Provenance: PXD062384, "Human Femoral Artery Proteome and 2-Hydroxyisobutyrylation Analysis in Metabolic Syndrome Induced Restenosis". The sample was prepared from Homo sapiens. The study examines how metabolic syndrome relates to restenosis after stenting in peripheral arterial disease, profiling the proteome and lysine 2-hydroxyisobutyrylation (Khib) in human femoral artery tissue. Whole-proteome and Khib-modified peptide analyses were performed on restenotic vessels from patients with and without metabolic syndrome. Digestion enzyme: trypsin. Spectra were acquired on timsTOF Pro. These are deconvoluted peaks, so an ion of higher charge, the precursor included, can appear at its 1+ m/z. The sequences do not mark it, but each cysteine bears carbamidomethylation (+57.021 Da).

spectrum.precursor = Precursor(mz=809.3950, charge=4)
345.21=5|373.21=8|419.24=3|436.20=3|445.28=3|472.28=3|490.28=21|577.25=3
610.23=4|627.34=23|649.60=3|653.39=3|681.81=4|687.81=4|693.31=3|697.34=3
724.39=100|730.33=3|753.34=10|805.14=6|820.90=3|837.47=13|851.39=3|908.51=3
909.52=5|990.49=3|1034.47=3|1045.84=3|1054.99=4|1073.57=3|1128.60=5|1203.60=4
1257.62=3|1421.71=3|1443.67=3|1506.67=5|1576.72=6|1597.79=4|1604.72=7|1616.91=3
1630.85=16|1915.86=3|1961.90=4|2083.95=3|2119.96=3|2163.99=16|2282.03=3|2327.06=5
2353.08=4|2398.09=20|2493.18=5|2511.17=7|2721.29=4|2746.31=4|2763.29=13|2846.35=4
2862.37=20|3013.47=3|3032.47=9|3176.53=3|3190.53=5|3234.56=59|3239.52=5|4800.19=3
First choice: TTGIVLDSGDGVTHNVPIYEGYALPHAIMR with a calcium ion in place of two protons (+37.947 Da); the site is not settled
Certainty: very likely, 90%
Precursor neutral mass: 3233.551 Da
Fragment ions:
a4 345.21
b4 373.21
y3 419.24
b5 472.28
y4 490.28
y5 627.34
y6 724.39
b15^2 753.34
precursor-17^4 805.14
y7 837.47
b17^2 851.39
y8 908.51
y10 1128.60
y11 1257.62
a16 1576.72
b16 1604.72
y14 1630.85
b21 2163.99
b22 2327.06
b23 2398.09
b24-18 2493.18
b24 2511.17
y25-17 2746.31
y25 2763.29
y26 2862.37
y28 3032.47
precursor 3234.56